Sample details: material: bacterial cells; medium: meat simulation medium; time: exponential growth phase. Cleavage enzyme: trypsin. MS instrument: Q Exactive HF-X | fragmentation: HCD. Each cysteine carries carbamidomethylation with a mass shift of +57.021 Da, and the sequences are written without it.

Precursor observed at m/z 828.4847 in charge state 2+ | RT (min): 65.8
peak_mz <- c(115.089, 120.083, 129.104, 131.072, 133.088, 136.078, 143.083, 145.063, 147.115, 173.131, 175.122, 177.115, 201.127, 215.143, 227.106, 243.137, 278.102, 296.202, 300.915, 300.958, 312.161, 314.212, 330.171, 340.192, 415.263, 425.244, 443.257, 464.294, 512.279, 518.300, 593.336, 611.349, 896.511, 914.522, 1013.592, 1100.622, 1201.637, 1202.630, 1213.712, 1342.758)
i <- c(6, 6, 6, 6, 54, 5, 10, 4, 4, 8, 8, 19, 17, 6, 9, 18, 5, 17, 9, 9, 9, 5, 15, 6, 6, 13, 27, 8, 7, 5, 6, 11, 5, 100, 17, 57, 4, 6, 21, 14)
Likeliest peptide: LSIEISVPLWLTER
Chance of being right: 0.99
Chemical formula: C77H126N18O22
Mass error: +15.4 ppm
Share of listed intensity explained: 65%
Cleavages seen: 8 of 13
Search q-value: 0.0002
Measured neutral mass: 1654.955 Da
Peaks accounted for: 175.122 (y_1 +R), 518.300 (y_4 +LTE), 914.522 (y_7 +PLW), 1013.592 (y_8 +V), 1100.622 (y_9 +S), 1213.712 (y_10 +I), 1342.758 (y_11 +E), 201.127 (b_2 +LS), 314.212 (b_3 +I), 443.257 (b_4 +E), 896.511 (y_7-H2O), 296.202 (b_3-H2O), 425.244 (b_4-H2O), 173.131 (a_2), 415.263 (a_4), 215.143 (internal LT), 243.137 (internal IE), 312.161 (internal SIE-H2O), 330.171 (internal SIE)